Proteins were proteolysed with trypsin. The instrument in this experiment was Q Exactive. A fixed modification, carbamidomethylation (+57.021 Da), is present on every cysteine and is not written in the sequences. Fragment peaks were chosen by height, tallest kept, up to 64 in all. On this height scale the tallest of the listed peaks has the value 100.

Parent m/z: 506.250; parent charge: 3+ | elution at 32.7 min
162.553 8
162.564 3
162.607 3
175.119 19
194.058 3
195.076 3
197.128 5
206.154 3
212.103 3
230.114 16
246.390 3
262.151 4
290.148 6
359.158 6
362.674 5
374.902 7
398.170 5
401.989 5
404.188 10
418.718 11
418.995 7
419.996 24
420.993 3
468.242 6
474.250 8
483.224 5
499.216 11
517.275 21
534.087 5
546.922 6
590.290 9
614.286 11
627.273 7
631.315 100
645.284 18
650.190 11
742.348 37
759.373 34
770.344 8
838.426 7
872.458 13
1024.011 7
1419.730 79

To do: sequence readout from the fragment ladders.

In neutral form, the 3+ precursor at m/z 506.250 has a mass of 1515.728 Da.

We read the y series from the C-terminus, starting from water plus a proton (19.018):
y1 175.119: +156.101 = R
y2 290.148: +115.029 = D
y3 404.188: +114.040 = N
y4 517.275: +113.087 = L/I
y5 631.315: +114.040 = N
y6 759.373: +128.058 = Q
y7 872.458: +113.085 = L/I
Whole peptide (MH+) minus the last y ion: 644.28 = residues left unassigned

b ladder from the N-terminus, baseline proton = 1.007:
b2 230.114: +229.107 = a mass that would fit Q + T
b3 359.158: +129.044 = E
b? 645.284: +286.126 = residues left unassigned

The steps fix [229.107 Da]E[286.126 Da]LQNLNDR, where a mass stands for residues that they leave open. Each L may be isoleucine.

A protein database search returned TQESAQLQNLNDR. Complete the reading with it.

The gap of 229.107 is TQ, calculated 229.106.
The gap of 286.126 is SAQ, calculated 286.128.
Whole peptide: calculated 1515.728 Da, measured 1515.728.

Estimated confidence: high
Ions assigned: 631.32 (y5+), 742.35 (y6-NH3+), 759.37 (y6+), 517.28 (y4+), 175.12 (y1+), 645.28 (b6+), 230.11 (b2+), 872.46 (y7+), 499.22 (b5-H2O+), 614.29 (y5-NH3+), 404.19 (y3+), 627.27 (b6-H2O+), 359.16 (b3+), 290.15 (y2+), 212.10 (b2-H2O+)